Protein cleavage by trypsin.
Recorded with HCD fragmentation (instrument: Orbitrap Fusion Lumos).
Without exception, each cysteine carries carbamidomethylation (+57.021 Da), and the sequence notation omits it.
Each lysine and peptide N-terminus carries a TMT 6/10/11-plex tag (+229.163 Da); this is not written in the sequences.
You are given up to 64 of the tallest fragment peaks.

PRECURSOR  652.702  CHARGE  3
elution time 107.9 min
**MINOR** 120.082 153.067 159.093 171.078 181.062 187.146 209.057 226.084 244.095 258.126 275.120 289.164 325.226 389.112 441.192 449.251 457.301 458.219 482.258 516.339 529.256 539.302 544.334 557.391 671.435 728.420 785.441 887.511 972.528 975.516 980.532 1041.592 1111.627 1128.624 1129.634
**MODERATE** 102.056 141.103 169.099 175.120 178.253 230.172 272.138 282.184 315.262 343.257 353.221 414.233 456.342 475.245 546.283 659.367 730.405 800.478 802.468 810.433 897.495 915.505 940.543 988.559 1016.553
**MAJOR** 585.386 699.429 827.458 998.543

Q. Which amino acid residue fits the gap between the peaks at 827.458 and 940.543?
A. With a residue mass of 113.084, leucine or isoleucine (L/I) matches the gap of 113.085.

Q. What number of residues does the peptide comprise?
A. It has 15 residues.

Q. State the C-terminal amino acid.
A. Residue: arginine (R).

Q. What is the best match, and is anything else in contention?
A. ILENESTLPALAWNR, probability 99%

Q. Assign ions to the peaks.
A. {"102.056": "imm E", "141.103": "internal PA-CO", "159.093": "imm W", "169.099": "internal PA", "175.120": "y1", "226.084": "internal EN-H2O", "230.172": "cleaved tag", "244.095": "internal EN", "258.126": "internal AW", "272.138": "y2-NH3", "282.184": "internal LPA", "289.164": "y2", "315.262": "a1", "343.257": "b1", "353.221": "internal PALA", "414.233": "y7 2+", "456.342": "b2", "458.219": "y3-NH3", "475.245": "y3", "529.256": "y4-NH3", "539.302": "internal PALAW", "546.283": "y4", "557.391": "a3", "585.386": "b3", "659.367": "y5", "671.435": "a4", "699.429": "b4", "730.405": "y6", "810.433": "y7-NH3", "827.458": "y7", "887.511": "a6", "897.495": "b6-H2O", "915.505": "b6", "940.543": "y8", "988.559": "a7", "998.543": "b7-H2O", "1016.553": "b7", "1041.592": "y9", "1111.627": "b8-H2O", "1128.624": "y10", "1129.634": "b8"}

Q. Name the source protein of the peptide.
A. Transcriptional regulator, CarD family (Dhaf_0392, B8G1T6), residues 72 to 86.

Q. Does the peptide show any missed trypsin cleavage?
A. No missed cleavages.

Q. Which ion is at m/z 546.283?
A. m/z 546.283 = y4; the last 4 residues (AWNR), charge 1+.

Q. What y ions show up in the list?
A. y1, y2, y3, y4, y5, y6, y7, y8, y9 and y10.